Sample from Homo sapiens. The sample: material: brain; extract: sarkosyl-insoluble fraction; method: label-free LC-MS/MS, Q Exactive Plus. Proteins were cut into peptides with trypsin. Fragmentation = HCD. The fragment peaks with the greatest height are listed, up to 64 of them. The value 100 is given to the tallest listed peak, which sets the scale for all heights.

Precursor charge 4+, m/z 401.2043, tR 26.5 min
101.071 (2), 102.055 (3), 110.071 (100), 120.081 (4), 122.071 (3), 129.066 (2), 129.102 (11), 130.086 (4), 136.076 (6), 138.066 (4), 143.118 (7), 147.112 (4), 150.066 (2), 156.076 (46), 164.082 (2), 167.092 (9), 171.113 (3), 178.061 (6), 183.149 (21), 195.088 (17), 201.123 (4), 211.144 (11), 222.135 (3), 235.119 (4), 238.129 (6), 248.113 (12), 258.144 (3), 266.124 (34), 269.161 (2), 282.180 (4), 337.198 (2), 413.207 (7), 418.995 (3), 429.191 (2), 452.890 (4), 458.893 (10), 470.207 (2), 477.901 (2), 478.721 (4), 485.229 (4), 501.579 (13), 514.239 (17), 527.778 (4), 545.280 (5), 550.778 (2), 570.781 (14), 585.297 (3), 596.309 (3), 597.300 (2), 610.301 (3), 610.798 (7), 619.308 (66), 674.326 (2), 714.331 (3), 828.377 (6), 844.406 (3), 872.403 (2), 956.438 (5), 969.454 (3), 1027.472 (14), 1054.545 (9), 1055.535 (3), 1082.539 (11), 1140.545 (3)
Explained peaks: {"imm Q": 101.071, "imm E": 102.055, "imm H": 110.071, "int(AG)": 129.066, "y1-H2O": 138.066, "a2": 143.118, "y1": 156.076, "int(GH-CO)": 167.092, "b2": 171.113, "int(PL-CO)": 183.149, "int(GH)": 195.088, "int(PL)": 211.144, "int(HP)": 235.119, "int(AGH)": 266.124, "y2": 269.161, "int(PLA)": 282.180, "y10+++": 413.207, "y3": 429.191, "y11+++": 458.893, "y7-NH3++": 470.207, "y12+++": 477.901, "y7++": 478.721, "y13+++": 501.579, "y8++": 514.239, "y9++": 570.781, "y4": 585.297, "y10-H2O++": 610.301, "y10-NH3++": 610.798, "y10++": 619.308, "y5": 714.331, "y6": 828.377, "y7": 956.438, "y8": 1027.472}
Proposed sequence: VAGHPLAQNERC(+57.02)LH, firm, 99%
Modified residues: carbamidomethylation on C12; Chemical formula: C67H108N24O20S; Calculated mass: 1600.7892 Da; Precursor error: -0.7 ppm; Explained intensity: 77%; Backbone bonds with an ion: 13 of 13; Protein: Sorting nexin-3 (SNX3, O60493); Precursor neutral mass: 1600.788 Da